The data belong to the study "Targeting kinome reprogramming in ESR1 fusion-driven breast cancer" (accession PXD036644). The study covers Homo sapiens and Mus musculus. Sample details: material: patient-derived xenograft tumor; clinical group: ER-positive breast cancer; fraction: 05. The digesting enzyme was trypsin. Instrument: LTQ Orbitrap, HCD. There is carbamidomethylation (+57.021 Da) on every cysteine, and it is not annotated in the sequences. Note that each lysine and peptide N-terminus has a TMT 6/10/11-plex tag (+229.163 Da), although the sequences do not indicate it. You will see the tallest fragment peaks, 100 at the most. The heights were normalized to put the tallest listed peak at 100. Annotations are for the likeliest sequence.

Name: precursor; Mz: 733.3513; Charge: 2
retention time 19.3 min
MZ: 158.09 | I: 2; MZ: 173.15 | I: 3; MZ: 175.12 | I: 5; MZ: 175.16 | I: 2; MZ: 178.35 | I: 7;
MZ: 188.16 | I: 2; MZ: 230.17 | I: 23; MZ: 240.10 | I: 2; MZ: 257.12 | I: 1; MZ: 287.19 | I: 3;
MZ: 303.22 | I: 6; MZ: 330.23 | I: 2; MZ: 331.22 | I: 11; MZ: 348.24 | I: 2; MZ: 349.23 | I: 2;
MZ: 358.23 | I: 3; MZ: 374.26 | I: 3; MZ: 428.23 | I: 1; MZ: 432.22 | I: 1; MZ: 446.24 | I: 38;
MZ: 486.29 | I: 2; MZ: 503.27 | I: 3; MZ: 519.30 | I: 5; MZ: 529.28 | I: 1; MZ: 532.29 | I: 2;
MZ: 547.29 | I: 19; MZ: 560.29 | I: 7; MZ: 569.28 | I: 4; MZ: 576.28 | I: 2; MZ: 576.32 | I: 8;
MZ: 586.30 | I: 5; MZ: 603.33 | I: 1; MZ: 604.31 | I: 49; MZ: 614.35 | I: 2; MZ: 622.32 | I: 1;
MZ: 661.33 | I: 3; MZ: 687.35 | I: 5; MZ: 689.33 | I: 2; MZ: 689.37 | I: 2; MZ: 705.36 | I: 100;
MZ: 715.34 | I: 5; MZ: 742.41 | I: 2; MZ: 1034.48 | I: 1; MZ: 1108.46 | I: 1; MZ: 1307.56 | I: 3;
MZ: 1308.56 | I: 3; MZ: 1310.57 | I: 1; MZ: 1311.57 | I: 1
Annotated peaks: 175.12 y1 | 432.22 y3 | 1108.46 y8 | 358.23 b1 | 486.29 b2 | 614.35 b3 | 742.41 b4 | 1034.48 b6 | 158.09 y1-NH3 | 330.23 a1 | 230.17 intact tag
Top candidate: QQQQM(+31.99)EQER (prob. 40%)
Observed mass: 1464.688 Da